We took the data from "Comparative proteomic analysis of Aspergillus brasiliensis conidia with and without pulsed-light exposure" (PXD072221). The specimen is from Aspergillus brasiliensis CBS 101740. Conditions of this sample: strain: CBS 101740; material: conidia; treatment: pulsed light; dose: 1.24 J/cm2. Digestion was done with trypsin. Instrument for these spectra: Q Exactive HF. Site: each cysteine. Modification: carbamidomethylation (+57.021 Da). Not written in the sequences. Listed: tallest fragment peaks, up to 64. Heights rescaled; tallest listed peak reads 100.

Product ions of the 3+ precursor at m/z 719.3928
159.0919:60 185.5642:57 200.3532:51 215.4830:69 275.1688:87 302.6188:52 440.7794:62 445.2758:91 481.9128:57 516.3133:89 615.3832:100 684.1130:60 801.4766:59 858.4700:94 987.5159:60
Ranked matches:
1. EKEIDVAIGLTEGWVAGLAGK (very likely)
PTMs: none
Formula: C97H158N24O31
Calculated mass: 2155.1525 Da
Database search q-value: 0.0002
Neutral mass: 2155.157 Da
Order not fixed by the main ion series: E1-T11, G17-L18, A19-K21
Ion assignments: y7 = 615.3832 | y9 = 858.4700 | y5 = 445.2758 | y6 = 516.3133 | y3 = 275.1688 | immonium W = 159.0919 | y10 = 987.5159 | y8 = 801.4766